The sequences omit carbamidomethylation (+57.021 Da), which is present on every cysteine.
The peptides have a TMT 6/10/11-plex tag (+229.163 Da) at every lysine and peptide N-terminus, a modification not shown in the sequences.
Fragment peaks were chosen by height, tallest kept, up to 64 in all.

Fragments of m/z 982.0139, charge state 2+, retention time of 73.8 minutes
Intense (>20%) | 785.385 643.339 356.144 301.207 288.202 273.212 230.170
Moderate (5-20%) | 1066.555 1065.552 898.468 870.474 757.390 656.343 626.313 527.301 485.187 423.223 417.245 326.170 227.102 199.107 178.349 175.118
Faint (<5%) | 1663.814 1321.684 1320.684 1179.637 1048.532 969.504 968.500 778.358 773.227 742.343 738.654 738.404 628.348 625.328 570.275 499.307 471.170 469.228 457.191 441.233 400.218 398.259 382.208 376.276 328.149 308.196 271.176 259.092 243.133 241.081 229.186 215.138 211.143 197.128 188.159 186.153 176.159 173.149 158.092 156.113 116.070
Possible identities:
1) APEEELPPLDPEEIR, firm, 99%
Monoisotopic mass: 1962.0149 Da | Precursor mass error: -0.8 ppm | Cleavages seen: 11 of 14 | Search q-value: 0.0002 | Protein: Ribonucleoprotein PTB-binding 1 (RAVER1, Q8IY67) | Precursor neutral mass: 1962.013 Da | Order taken from the database: P8-D10, P11-E12
Annotated peaks: 175.118 = y1 | 288.202 = y2 | 417.245 = y3 | 643.339 = y5 | 968.500 = y8 | 1065.552 = y9 | 301.207 = b1 | 398.259 = b2 | 527.301 = b3 | 656.343 = b4 | 785.385 = b5 | 898.468 = b6 | 1320.684 = b10 | 158.092 = y1-NH3 | 271.176 = y2-NH3 | 400.218 = y3-NH3 | 625.328 = y5-H2O | 626.313 = y5-NH3 | 1048.532 = y9-NH3 | 273.212 = a1 | 499.307 = a3 | 628.348 = a4 | 757.390 = a5 | 870.474 = a6 | 199.107 = int PE-CO | 211.143 = int LP | 215.138 = int EL-CO | 227.102 = int PE | 241.081 = int EE-H2O | 243.133 = int EL | 259.092 = int EE | 308.196 = int LPP | 326.170 = int PLD | 356.144 = int PEE | 423.223 = int PPLD | 469.228 = int EELP | 471.170 = int DPEE | 485.187 = int PEEE | 230.170 = whole tag | 969.504 = y8 isotope | 1066.555 = y9 isotope

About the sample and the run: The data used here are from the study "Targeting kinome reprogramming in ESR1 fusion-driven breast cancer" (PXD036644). Organisms in this study: Homo sapiens and Mus musculus. Recorded for this sample: material: patient-derived xenograft tumor; clinical group: ER-positive breast cancer; fraction: 04. Digestion of the proteins employed trypsin. Fragment spectra were generated by HCD and measured on LTQ Orbitrap.